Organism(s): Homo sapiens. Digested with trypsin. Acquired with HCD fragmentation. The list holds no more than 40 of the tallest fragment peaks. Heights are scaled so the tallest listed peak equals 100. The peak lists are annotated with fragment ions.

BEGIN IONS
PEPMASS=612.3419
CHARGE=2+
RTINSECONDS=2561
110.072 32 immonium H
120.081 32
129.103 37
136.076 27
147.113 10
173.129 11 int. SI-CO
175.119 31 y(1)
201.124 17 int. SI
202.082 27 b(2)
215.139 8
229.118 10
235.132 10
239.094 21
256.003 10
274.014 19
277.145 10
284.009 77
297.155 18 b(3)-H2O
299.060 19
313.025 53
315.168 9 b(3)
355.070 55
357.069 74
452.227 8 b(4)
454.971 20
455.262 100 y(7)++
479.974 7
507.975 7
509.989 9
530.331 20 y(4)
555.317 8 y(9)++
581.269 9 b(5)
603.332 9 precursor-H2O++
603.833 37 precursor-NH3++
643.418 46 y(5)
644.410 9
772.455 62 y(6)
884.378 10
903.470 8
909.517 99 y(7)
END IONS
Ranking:
1. NSIHELLLER - very high, 99%
PTMs: none
Elemental formula: C53H90N16O17
Monoisotopic mass: 1222.6670 Da
Error: +1.8 ppm
Matched intensity: 50%
Bond coverage: 7 of 9
Source protein: Protein phosphatase Slingshot homolog 2 (SSH2, Q76I76)
Position in protein: 783-792
Measured neutral mass: 1222.669 Da
Order not shown by the fragments: L7-E9